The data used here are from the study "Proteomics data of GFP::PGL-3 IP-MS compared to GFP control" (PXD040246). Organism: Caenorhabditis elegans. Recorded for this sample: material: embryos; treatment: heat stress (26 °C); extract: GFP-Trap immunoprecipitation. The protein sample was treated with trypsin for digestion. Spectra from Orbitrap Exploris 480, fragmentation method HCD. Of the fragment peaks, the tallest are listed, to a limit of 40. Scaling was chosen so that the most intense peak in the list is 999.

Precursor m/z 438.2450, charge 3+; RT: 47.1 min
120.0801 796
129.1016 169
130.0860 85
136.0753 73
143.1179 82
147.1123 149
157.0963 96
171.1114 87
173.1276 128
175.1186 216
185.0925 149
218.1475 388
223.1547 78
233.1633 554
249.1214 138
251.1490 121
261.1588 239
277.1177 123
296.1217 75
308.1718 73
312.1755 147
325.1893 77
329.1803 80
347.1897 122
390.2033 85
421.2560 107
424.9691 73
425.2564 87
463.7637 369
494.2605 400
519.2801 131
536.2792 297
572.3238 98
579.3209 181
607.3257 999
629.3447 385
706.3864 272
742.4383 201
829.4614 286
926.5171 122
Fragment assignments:
147.1123 y1+
218.1475 y2+
347.1897 y3+
494.2605 y4+
251.1490 b2+
308.1718 b3+
421.2560 b4+
536.2792 b5+
607.3257 b6+
706.3864 b7+
129.1016 y1-H2O+
130.0860 y1-NH3+
329.1803 y3-H2O+
579.3209 y11-H2O++
223.1547 a2+
143.1179 internal-LG-CO
171.1114 internal-LG
233.1633 internal-LF-CO
249.1214 internal-FE-CO
261.1588 internal-LF
277.1177 internal-FE
390.2033 internal-LFE
120.0801 imm(F)
Rank 1: HLGIDAVLFEAK 99%
Modified residues: none; Formula: C61H97N15O17; Theoretical neutral mass: 1311.7187 Da; Error: -4.2 ppm; Cleavages seen: 10 of 11; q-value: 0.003; Source protein: Lysine-specific histone demethylase 1B homolog (amx-1, Q21988); Protein's organism: Caenorhabditis elegans; Neutral mass: 1311.713 Da